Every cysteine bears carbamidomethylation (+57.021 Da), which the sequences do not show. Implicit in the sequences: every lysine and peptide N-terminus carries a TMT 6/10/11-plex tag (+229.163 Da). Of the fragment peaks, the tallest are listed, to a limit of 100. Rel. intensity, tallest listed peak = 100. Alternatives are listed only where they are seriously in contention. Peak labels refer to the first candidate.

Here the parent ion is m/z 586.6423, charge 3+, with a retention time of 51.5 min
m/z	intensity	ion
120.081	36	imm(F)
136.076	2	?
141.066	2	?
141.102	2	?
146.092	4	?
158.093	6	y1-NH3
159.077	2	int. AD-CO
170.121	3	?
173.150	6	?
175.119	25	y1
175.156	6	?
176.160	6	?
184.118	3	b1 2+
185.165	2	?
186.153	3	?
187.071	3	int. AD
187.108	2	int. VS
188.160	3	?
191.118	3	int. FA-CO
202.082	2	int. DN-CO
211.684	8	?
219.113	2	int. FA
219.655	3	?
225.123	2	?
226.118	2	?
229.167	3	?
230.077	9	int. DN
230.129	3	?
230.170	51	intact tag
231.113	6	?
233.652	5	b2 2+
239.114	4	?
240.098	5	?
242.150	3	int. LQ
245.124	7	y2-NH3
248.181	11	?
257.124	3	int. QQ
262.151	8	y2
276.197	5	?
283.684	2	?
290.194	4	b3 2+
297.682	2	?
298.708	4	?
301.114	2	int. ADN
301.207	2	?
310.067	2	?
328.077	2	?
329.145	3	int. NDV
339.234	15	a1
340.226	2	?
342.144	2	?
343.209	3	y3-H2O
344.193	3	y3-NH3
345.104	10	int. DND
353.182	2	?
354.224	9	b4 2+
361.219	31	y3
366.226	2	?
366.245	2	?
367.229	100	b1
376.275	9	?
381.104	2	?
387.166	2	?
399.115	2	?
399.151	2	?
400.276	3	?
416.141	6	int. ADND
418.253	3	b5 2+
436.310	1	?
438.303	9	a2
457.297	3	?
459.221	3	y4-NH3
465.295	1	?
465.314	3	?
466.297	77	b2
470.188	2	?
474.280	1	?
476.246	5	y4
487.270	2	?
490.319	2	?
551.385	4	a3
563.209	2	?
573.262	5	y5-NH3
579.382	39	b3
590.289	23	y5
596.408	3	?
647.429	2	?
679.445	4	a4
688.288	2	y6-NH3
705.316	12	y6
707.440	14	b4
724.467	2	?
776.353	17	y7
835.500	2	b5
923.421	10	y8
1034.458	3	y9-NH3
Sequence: HVLQQFADNDVSR (0.99)
Modifications: only the fixed ones
Molecular formula: C73[13C]4H121N22[15N]O24
Explained intensity: 79%
Bond coverage: 12 of 12
Protein: Peroxisomal multifunctional enzyme type 2 (Hsd17b4, P51660)
Position in protein: 542-554

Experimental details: The sample was obtained from Mus musculus. Sample conditions: material: liver. Proteolytic enzyme: trypsin. Run on Q Exactive HF.